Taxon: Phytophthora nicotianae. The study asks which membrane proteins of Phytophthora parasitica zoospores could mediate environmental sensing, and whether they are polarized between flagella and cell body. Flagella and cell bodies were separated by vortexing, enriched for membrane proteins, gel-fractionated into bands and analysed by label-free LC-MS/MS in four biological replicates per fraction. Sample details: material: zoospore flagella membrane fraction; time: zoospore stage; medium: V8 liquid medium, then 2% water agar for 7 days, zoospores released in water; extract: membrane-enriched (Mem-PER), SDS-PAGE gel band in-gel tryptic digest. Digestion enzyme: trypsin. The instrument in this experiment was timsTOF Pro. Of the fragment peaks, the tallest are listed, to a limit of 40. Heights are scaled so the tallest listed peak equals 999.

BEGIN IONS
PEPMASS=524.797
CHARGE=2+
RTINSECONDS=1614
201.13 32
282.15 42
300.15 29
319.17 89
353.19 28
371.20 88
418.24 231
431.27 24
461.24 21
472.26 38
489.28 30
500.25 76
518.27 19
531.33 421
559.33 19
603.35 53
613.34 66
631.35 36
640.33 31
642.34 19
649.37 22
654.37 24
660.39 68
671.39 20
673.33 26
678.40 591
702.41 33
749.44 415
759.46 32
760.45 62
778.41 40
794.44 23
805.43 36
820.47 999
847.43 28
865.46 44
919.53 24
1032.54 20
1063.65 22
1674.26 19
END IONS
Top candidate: EVAAFLVGSR, probability 99%
Calculated monoisotopic mass: 1047.5713 Da
Backbone bonds with an ion: 7 of 9
Neutral mass: 1047.579 Da
Order not shown by the fragments: G8-R10
Fragment ions: 319.17 is y3+ | 418.24 is y4+ | 531.33 is y5+ | 678.40 is y6+ | 749.44 is y7+ | 820.47 is y8+ | 919.53 is y9+ | 518.27 is b5+ | 631.35 is b6+ | 660.39 is y6-H2O+ | 282.15 is b3-H2O+ | 353.19 is b4-H2O+ | 500.25 is b5-H2O+ | 613.34 is b6-H2O+ | 201.13 is a2+ | 603.35 is a6+ | 431.27 is internal AFLV